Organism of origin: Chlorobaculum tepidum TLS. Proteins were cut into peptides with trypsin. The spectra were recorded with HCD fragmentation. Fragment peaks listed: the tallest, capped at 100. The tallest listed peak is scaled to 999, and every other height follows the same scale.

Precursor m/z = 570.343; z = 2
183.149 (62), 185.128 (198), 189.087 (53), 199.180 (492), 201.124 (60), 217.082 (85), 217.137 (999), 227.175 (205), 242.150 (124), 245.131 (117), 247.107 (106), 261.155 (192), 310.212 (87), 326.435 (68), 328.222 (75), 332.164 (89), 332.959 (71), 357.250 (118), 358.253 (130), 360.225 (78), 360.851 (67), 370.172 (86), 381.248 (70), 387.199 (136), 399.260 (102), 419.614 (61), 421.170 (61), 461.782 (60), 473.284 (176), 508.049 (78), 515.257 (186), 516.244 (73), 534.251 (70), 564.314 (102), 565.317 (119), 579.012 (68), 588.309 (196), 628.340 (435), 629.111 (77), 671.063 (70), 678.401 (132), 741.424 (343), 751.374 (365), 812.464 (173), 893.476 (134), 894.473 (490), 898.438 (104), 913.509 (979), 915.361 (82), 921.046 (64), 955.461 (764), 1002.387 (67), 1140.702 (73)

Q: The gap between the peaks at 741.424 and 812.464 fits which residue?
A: Measured gap 71.040 versus residue mass 71.037: a match to alanine (A).

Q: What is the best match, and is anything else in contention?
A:
1) LITAIIQPDR	confident, 99%

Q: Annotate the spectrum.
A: y3 at 387.199 | y4 at 515.257 | y5 at 628.340 | y6 at 741.424 | y7 at 812.464 | y8 at 913.509 | b2 at 227.175 | b3 at 328.222 | b4 at 399.260 | y3-NH3 at 370.172 | b3-H2O at 310.212 | b4-H2O at 381.248 | a2 at 199.180
Probably co-isolated: ALGFYDNALR [z=2] - b2 at 185.128 | b3 at 242.150 | y4 at 473.284 | y5 at 588.309 | y6 at 751.374 | y7 at 898.438 | y8 at 955.461